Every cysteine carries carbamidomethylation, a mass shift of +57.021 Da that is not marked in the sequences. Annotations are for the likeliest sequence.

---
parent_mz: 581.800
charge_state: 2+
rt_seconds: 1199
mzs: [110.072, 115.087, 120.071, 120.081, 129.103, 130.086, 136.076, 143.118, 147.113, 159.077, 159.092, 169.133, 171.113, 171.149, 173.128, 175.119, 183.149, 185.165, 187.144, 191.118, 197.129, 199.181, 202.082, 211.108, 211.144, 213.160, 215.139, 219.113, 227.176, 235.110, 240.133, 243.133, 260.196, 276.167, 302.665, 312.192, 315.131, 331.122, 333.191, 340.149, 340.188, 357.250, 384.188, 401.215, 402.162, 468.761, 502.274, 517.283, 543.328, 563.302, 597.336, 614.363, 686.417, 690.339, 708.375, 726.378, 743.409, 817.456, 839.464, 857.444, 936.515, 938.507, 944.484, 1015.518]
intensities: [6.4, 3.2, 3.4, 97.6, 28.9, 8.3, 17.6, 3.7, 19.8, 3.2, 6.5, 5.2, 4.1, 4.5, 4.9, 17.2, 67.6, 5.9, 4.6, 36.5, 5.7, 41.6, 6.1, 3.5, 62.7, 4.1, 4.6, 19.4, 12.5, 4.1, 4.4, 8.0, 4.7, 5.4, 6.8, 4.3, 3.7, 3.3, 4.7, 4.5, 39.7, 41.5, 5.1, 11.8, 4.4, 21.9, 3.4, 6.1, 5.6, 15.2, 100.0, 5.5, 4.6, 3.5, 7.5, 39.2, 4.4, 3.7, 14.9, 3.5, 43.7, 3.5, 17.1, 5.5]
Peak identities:
y1+ +K: 147.113
y2+ +L: 260.196
y3+ +P: 357.250
y4+ +W: 543.328
y5+ +A: 614.363
y6+ +E: 743.409
y7+ +N: 857.444
y8+ +S: 944.484
y9+ +A: 1015.518
b2+ +FA: 219.113
y1-H2O+: 129.103
y1-NH3+: 130.086
y5-NH3+: 597.336
y6-NH3+: 726.378
a2+: 191.118
internal-AS: 159.077
internal-PL-CO: 183.149
internal-SN: 202.082
internal-PL: 211.144
internal-NEA: 315.131
internal-SNE: 331.122
internal-ASNE: 402.162
immonium F: 120.081
immonium W: 159.092
First choice: FASNEAWPLK, probability 99%
Mods: none; Bonds covered: 9 of 9; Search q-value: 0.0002; Observed mass: 1161.585 Da

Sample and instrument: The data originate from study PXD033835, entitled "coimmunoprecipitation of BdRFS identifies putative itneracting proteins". Taxon: Brachypodium distachyon. Digestion: trypsin. Fragment spectra were generated by HCD and measured on Q Exactive HF.